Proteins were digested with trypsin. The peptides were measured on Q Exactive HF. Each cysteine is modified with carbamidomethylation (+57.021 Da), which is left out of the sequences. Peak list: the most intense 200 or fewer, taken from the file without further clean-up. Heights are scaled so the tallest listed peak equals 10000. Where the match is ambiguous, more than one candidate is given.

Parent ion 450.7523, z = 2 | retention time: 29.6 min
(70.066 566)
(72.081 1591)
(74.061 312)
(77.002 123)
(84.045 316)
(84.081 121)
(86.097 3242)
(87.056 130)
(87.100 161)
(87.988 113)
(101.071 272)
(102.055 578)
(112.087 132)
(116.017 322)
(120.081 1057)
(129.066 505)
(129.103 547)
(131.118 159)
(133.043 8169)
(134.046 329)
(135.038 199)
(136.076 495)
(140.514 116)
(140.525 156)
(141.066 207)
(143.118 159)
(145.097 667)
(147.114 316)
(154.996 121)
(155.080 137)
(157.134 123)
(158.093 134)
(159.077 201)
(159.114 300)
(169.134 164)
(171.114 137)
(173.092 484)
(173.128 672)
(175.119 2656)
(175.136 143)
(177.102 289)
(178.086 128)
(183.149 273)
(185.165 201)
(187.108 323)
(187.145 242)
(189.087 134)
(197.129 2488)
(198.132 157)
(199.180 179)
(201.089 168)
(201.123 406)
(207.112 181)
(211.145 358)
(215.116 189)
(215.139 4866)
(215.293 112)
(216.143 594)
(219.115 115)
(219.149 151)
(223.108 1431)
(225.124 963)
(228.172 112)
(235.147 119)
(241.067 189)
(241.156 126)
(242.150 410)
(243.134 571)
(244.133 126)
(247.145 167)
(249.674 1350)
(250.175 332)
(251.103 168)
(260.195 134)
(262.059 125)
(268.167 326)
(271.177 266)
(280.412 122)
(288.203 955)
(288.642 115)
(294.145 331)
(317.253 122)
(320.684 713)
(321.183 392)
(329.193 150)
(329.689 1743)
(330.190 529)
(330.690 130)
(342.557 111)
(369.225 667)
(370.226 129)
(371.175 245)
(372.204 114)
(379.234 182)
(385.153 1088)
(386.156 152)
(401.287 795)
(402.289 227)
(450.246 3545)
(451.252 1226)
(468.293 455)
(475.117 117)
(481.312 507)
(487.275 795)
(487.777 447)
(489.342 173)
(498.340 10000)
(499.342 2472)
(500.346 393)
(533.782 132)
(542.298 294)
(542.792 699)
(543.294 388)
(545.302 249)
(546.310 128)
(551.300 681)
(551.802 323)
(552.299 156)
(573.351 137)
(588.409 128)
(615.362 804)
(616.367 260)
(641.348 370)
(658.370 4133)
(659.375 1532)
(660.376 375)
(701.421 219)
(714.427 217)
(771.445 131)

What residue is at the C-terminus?
R, that is, arginine.

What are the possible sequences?
EICPLIR
Assignment confidence: confident, 99%
Lower-ranked matches: none found

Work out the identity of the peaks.
498.340 = y4+, 133.043 = imm C(cam), 215.139 = a2+, 658.370 = y5+, 86.097 = imm L/I, 175.119 = y1+, 499.342 = y4+ iso1, 329.689 = y5++, 659.375 = y5+ iso1, 249.674 = y4++, 385.153 = b3-H2O+, 225.124 = b2-H2O+, 288.203 = y2+, 401.287 = y3+, 216.143 = a2+ iso1, 102.055 = a1+, 243.134 = b2+, 70.066 = imm P, 330.190 = y5++ iso1, 481.312 = y4-NH3+, 500.346 = y4+ iso2, 660.376 = y5+ iso2, 641.348 = y5-NH3+, 211.145 = int(PL), 250.175 = y4++ iso1, 134.046 = imm C(cam) iso1, 84.045 = imm E-H2O, 183.149 = int(PL-CO), 271.177 = y2-NH3+, 371.175 = int(ICP), 402.289 = y3+ iso1, 87.100 = imm L/I iso1, 386.156 = b3-H2O+ iso1, 158.093 = y1-NH3+, 112.087 = imm R-NH3, 330.690 = y5++ iso2

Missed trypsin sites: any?
Zero missed sites.